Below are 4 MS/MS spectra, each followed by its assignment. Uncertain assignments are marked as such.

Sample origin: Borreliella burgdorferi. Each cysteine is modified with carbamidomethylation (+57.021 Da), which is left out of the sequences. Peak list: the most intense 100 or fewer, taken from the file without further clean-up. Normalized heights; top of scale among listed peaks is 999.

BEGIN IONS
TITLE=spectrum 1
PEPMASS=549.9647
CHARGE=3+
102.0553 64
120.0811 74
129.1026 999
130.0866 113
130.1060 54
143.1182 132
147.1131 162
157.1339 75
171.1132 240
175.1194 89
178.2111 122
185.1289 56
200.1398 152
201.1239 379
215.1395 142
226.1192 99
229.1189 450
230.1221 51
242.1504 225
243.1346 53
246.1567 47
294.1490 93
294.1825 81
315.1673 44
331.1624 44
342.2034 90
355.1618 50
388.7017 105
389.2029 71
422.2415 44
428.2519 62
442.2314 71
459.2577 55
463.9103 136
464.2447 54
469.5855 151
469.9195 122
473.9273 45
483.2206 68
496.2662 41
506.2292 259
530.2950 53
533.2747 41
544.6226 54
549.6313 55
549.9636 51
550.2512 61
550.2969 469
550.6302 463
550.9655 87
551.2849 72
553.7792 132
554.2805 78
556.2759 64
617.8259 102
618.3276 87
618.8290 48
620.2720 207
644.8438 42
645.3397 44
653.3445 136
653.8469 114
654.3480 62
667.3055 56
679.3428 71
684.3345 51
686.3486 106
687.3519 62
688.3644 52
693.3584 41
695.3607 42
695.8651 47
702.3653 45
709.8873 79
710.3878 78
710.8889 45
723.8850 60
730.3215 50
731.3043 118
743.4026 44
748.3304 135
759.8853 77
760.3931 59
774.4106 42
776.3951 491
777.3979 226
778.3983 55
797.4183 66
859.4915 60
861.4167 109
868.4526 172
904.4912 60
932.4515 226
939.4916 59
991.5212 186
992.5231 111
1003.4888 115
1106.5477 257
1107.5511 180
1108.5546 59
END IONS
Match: VEIAKN(deam)SKPQEQFK picked at isotope +1 (confidence 99%)
Matched intensity: 51%
Marked peaks:
102.0553 → imm E
120.0811 → imm F
129.1026 → y1-H2O
130.0866 → y1-NH3
130.1060 → y1-H2O isotope
147.1131 → y1
201.1239 → a2
229.1189 → b2
230.1221 → b2 isotope
294.1825 → y2
315.1673 → int(AKN(deam))
331.1624 → int(KN(deam)S)
342.2034 → b3
355.1618 → int(PQE)
388.7017 → y6 2+
389.2029 → y6 2+ isotope
422.2415 → y3
428.2519 → int(IAKN(deam))
459.2577 → int(KN(deam)SK)
483.2206 → int(PQEQ)
496.2662 → y8 2+
533.2747 → y4-H2O
549.6313 → parent 3+
549.9636 → parent 3+ isotope
553.7792 → y9 2+
554.2805 → y9 2+ isotope
617.8259 → y10 2+
618.3276 → y10 2+ isotope
618.8290 → y10 2+ 2nd isotope
653.3445 → y11 2+
653.8469 → y11 2+ isotope
654.3480 → y11 2+ 2nd isotope
679.3428 → y5
709.8873 → y12 2+
710.3878 → y12 2+ isotope
710.8889 → y12 2+ 2nd isotope
743.4026 → b7
774.4106 → y13 2+
776.3951 → y6
777.3979 → y6 isotope
778.3983 → y6 2nd isotope
904.4912 → y7
991.5212 → y8
992.5231 → y8 isotope
1106.5477 → y9
1107.5511 → y9 isotope
1108.5546 → y9 2nd isotope

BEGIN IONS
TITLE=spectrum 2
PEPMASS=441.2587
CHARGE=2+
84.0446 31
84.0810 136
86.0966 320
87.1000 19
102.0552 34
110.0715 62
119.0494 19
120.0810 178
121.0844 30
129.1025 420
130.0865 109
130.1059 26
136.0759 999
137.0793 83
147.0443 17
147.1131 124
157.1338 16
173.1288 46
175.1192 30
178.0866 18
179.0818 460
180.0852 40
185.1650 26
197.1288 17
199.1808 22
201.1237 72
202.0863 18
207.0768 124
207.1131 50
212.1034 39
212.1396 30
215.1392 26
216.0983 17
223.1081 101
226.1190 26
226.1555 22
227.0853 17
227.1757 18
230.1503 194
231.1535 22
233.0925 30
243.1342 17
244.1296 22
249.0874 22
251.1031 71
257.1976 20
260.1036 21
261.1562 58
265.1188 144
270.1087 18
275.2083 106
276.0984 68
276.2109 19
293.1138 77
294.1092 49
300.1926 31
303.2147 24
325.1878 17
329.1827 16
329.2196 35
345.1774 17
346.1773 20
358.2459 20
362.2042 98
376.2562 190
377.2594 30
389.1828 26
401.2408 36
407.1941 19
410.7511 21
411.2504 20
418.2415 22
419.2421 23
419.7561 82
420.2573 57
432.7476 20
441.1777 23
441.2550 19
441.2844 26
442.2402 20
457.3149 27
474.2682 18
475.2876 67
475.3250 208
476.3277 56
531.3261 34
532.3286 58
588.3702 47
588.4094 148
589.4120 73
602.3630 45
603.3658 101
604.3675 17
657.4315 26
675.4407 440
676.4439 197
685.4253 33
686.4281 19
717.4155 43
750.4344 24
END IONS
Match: (ac)-SYIVTKK picked at isotope +1 (confidence 90%)
Matched intensity: 46%
Marked peaks:
84.0810 → imm K-NH3
86.0966 → imm L/I
87.1000 → imm L/I isotope
102.0552 → a1
129.1025 → y1-H2O
130.0865 → y1-NH3
130.1059 → y1-H2O isotope
136.0759 → imm Y
137.0793 → imm Y isotope
147.1131 → y1
257.1976 → y2-H2O
265.1188 → a2
275.2083 → y2
276.2109 → y2 isotope
293.1138 → b2
329.2196 → int(VTK)
358.2459 → y3-H2O
376.2562 → y3
377.2594 → y3 isotope
457.3149 → y4-H2O
475.3250 → y4
476.3277 → y4 isotope
588.4094 → y5
589.4120 → y5 isotope

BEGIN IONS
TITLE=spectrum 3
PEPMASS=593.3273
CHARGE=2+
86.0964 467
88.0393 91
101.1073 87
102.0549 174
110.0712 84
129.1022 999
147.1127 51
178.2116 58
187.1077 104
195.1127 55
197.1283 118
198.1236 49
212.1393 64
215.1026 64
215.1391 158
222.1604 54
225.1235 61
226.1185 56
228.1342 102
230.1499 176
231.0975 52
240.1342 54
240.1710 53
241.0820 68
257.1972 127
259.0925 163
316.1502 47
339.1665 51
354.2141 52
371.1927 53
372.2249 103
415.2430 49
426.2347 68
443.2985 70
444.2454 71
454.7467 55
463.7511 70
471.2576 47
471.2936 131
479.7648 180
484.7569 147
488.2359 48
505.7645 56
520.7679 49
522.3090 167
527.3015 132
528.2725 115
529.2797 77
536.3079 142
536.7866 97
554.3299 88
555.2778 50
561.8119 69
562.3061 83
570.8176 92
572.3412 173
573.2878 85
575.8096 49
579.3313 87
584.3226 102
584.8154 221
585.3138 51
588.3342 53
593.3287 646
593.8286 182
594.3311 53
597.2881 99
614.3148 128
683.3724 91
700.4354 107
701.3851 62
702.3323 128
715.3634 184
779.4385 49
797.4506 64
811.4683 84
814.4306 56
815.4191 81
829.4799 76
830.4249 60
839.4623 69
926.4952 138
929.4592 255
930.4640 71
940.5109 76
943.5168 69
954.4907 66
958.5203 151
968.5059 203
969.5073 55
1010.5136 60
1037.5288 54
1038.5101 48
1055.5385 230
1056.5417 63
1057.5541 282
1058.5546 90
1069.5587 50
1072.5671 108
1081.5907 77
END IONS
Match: KNLN(deam)INVQLE (confidence 70%); KN(deam)LNINVQLE (confidence 20%); KNLNIN(deam)VQLE (confidence 5%)
Same sequence; the site is what is uncertain.
Marked peaks for the leading candidate:
86.0964 → imm L/I
101.1073 → a1
102.0549 → imm E
226.1185 → b2-NH3
371.1927 → y3-H2O
454.7467 → b8-NH3 2+
471.2576 → b4
584.8154 → parent-NH3 2+
585.3138 → parent-NH3 2+ isotope
593.3287 → parent 2+
593.8286 → parent 2+ isotope
594.3311 → parent 2+ 2nd isotope
779.4385 → b7-H2O
797.4506 → b7
830.4249 → y7
926.4952 → y8-NH3
943.5168 → y8
1057.5541 → y9
1058.5546 → y9 isotope

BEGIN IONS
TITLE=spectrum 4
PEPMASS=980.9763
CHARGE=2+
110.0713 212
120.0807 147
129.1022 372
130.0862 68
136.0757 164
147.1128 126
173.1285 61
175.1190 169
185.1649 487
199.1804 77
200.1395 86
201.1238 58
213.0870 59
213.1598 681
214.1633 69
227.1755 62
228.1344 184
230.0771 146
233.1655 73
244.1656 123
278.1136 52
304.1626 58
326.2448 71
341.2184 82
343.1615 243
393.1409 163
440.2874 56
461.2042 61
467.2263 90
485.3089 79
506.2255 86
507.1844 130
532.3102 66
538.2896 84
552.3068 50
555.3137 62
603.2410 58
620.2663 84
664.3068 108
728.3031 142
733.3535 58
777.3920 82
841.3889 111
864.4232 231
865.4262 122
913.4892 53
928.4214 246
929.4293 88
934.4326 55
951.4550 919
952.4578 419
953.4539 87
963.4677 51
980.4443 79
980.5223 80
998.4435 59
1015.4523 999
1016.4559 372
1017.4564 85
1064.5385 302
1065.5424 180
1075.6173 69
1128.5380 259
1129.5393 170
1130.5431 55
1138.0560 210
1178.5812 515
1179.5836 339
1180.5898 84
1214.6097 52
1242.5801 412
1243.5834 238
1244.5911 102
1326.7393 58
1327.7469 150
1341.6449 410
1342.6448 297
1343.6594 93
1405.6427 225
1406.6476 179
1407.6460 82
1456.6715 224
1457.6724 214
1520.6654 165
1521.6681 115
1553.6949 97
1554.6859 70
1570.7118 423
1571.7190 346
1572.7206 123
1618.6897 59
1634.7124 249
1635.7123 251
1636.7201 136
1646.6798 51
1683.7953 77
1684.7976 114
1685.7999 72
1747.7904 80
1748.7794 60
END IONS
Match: VLINDYNISSLNM(ox)YER picked at isotope +1 (confidence 99%)
Matched intensity: 79%
Marked peaks:
136.0757 → imm Y
175.1190 → y1
185.1649 → a2
213.1598 → b2
214.1633 → b2 isotope
304.1626 → y2
326.2448 → b3
341.2184 → int(LIN)
343.1615 → int(IND)
393.1409 → int(NDY)
440.2874 → b4
467.2263 → y3
506.2255 → int(INDY)
507.1844 → int(NDYN)
538.2896 → b5-NH3
555.3137 → b5
664.3068 → y5-CH4SO
728.3031 → y5
777.3920 → y6-CH4SO
841.3889 → y6
864.4232 → y7-CH4SO
865.4262 → y7-CH4SO isotope
928.4214 → y7
929.4293 → y7 isotope
951.4550 → y8-CH4SO
952.4578 → y8-CH4SO isotope
953.4539 → y8-CH4SO 2nd isotope
1015.4523 → y8
1016.4559 → y8 isotope
1017.4564 → y8 2nd isotope
1064.5385 → y9-CH4SO
1065.5424 → y9-CH4SO isotope
1128.5380 → y9
1129.5393 → y9 isotope
1130.5431 → y9 2nd isotope
1178.5812 → y10-CH4SO
1179.5836 → y10-CH4SO isotope
1180.5898 → y10-CH4SO 2nd isotope
1242.5801 → y10
1243.5834 → y10 isotope
1244.5911 → y10 2nd isotope
1341.6449 → y11-CH4SO
1342.6448 → y11-CH4SO isotope
1343.6594 → y11-CH4SO 2nd isotope
1405.6427 → y11
1406.6476 → y11 isotope
1407.6460 → y11 2nd isotope
1456.6715 → y12-CH4SO
1457.6724 → y12-CH4SO isotope
1520.6654 → y12
1521.6681 → y12 isotope
1570.7118 → y13-CH4SO
1571.7190 → y13-CH4SO isotope
1572.7206 → y13-CH4SO 2nd isotope
1634.7124 → y13
1635.7123 → y13 isotope
1636.7201 → y13 2nd isotope
1683.7953 → y14-CH4SO
1684.7976 → y14-CH4SO isotope
1685.7999 → y14-CH4SO 2nd isotope
1747.7904 → y14
1748.7794 → y14 isotope